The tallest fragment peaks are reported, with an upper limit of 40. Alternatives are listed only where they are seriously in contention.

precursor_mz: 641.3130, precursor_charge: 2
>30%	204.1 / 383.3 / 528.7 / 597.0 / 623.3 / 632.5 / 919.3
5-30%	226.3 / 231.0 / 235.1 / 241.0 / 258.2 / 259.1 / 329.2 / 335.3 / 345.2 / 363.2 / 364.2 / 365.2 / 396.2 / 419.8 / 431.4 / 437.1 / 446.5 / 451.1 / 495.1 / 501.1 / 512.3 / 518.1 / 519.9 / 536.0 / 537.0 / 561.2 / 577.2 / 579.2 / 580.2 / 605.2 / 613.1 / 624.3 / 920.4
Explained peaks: 919.3 y8; 632.5 p-H2O^2; 528.7 y9^2; 345.2 b3-H2O; 605.2 y5; 577.2 y10^2; 363.2 b3; 226.3 b2; 920.4 y8 iso1; 335.3 a3
Leading candidate: KPHPC(+57.02)GANSWK (0.99)
PTMs: carbamidomethylation on C5
Chemical formula: C56H84N18O15S
Bond coverage: 4 of 10
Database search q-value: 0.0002
Source protein: Uncharacterized protein YyzM (yyzM, C0H3V8)
Protein positions: 16-26
Taxon: Bacillus subtilis
Observed mass: 1280.611 Da
Stretches of unproven order: P4-G6, A7-K11

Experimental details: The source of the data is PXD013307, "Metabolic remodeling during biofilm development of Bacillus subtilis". Sample organism: Bacillus subtilis subsp. subtilis NCIB 3610 = ATCC 6051 = DSM 10. Experimental condition: strain: NCIB 3610; material: pellicle biofilm cells; time: 32 h. Digestion of the proteins employed trypsin. Dissociation method: HCD. Fragment m/z values are accurate only to about 0.5.